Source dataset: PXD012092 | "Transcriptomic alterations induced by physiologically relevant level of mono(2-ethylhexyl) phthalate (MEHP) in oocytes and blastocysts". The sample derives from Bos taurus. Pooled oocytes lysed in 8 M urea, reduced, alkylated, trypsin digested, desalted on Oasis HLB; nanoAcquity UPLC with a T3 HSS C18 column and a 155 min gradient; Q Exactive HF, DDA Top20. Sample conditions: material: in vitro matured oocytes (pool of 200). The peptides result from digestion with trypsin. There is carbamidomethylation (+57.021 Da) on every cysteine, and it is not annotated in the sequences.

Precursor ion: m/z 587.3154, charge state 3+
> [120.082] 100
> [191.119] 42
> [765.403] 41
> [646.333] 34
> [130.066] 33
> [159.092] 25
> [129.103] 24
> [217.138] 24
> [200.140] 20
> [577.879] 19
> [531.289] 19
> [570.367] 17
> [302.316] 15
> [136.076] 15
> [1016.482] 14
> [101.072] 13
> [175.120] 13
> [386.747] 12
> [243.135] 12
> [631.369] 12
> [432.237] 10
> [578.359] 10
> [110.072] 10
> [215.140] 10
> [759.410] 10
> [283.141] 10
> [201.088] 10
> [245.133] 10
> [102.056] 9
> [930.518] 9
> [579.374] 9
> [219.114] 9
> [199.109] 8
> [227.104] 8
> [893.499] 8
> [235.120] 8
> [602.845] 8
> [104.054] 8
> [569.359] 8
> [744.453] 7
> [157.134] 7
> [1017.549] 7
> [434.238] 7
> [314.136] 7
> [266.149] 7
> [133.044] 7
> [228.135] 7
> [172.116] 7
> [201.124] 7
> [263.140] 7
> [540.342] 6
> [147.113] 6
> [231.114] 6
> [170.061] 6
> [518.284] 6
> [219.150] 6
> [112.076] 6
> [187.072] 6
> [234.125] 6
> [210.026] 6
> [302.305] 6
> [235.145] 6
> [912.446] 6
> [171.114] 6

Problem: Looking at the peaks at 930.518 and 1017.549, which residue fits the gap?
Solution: Spacing 87.031 -> serine (S), residue mass 87.032.

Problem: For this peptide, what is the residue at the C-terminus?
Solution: K (lysine).

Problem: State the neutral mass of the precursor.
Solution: The neutral mass is 1758.924 Da, from (m/z − 1.00728) × 3.

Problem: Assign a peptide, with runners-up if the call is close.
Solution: RFQVDPSGEIIELEK (confidence 0.99)

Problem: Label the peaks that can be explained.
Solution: 120.082 -> immonium F; 646.333 -> b5+; 129.103 -> y1-H2O+; 1016.482 -> b9+; 101.072 -> immonium Q; 631.369 -> y5+; 432.237 -> b3+; 102.056 -> immonium E; 930.518 -> y8+; 744.453 -> y6+; 1017.549 -> y9+; 147.113 -> y1+; 518.284 -> y4+

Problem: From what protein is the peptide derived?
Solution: MYG1 exonuclease (MYG1, Q58DG1), residues 253 to 267.